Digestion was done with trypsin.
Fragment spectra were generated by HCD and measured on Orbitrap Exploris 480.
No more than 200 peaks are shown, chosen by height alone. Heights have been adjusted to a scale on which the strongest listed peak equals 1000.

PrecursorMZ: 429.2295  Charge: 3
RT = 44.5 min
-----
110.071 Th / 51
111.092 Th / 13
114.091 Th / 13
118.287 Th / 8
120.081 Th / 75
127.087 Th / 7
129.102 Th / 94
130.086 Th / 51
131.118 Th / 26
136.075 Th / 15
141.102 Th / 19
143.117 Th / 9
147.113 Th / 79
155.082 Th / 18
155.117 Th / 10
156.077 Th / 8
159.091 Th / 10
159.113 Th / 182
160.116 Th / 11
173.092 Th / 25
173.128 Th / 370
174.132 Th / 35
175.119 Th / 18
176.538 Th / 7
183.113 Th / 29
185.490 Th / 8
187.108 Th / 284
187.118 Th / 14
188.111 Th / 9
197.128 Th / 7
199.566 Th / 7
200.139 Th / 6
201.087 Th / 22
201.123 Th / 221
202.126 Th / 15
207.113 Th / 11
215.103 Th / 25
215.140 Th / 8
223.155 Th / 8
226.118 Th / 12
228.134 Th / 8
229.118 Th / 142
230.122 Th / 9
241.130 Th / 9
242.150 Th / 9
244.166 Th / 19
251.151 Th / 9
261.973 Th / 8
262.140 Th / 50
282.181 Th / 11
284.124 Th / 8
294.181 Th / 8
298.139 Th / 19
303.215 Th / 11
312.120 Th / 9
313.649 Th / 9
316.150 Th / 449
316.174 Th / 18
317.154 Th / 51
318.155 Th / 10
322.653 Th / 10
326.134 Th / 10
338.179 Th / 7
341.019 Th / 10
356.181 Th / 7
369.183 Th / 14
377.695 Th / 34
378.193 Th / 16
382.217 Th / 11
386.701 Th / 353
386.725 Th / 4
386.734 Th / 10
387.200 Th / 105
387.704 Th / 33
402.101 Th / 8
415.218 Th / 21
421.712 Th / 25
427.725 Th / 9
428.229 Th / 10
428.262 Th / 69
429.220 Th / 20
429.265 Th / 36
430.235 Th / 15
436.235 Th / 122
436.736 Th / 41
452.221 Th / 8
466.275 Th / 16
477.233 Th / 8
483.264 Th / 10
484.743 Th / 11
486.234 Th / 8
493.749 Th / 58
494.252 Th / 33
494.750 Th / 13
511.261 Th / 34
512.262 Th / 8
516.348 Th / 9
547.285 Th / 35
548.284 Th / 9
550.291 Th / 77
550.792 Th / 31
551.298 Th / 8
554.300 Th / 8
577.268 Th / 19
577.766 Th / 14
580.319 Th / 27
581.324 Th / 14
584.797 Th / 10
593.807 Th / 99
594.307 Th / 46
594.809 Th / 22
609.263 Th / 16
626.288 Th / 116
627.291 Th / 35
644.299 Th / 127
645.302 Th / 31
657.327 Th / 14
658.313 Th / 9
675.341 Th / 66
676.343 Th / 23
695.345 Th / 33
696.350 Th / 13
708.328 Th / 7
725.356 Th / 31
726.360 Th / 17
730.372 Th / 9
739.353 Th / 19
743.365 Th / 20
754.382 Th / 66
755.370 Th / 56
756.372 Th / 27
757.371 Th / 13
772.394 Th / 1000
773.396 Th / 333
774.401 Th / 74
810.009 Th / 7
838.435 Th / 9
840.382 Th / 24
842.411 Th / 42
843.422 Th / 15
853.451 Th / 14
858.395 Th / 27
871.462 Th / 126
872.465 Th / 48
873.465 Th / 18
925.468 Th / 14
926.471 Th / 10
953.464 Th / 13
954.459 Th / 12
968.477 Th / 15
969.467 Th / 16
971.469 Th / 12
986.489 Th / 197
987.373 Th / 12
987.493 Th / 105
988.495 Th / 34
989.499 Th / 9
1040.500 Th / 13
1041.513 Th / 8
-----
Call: VSLDVPQREDK
Certainty: 99%
Mods: none; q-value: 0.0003; Observed mass: 1284.667 Da; Order not fixed by the main ion series: R8-E9
Peak labels: y1 = 147.113, y2 = 262.140, y4 = 547.285, y5 = 675.341, y6 = 772.394, y6++ = 386.701, y7 = 871.462, y7++ = 436.235, y8 = 986.489, y8++ = 493.749, y9++ = 550.291, y10++ = 593.807, b2 = 187.108, b4 = 415.218, y1-H2O = 129.102, y1-NH3 = 130.086, y5-H2O = 657.327, y5-NH3 = 658.313, y6-H2O = 754.382, y6-NH3 = 755.370, y6-H2O++ = 377.695, y7-H2O = 853.451, y8-H2O = 968.477, y8-NH3 = 969.467, y8-H2O++ = 484.743, y10-H2O++ = 584.797, b3-H2O = 282.181, a2 = 159.113, internal-SL-CO = 173.128, internal-SL-H2O = 183.113, internal-VP = 197.128, internal-SL = 201.123, internal-DV = 215.103, internal-PQ = 226.118, internal-LD = 229.118, internal-SLD-H2O = 298.139, internal-SLD = 316.150, internal-PQR = 382.217, internal-PQRE = 511.261, internal-PQRED = 626.288, a2 iso1 = 160.116, internal-SL-CO iso1 = 174.132, b2 iso1 = 188.111, internal-SL iso1 = 202.126, internal-LD iso1 = 230.122, internal-SLD iso1 = 317.154, internal-SLD iso2 = 318.155, y6++ iso1 = 387.200, y6++ iso2 = 387.704, y7++ iso1 = 436.736, y8++ iso1 = 494.252, y8++ iso2 = 494.750, internal-PQRE iso1 = 512.262, y4 iso1 = 548.284, y9++ iso1 = 550.792, y9++ iso2 = 551.298, y10++ iso1 = 594.307, y10++ iso2 = 594.809, internal-PQRED iso1 = 627.291, y5 iso1 = 676.343, y6-NH3 iso1 = 756.372, y6-NH3 iso2 = 757.371, y6 iso1 = 773.396, y6 iso2 = 774.401, y7 iso1 = 872.465, y7 iso2 = 873.465, y8 iso1 = 987.493, y8 iso2 = 988.495, y8 iso3 = 989.499
Looks chimeric with: LQAEFDNYRK, 3+, precursor 428.55. Ions: b2 = 242.150, y2 = 303.215, y3 = 466.275, y4 = 580.319, y5 = 695.345, y6 = 842.411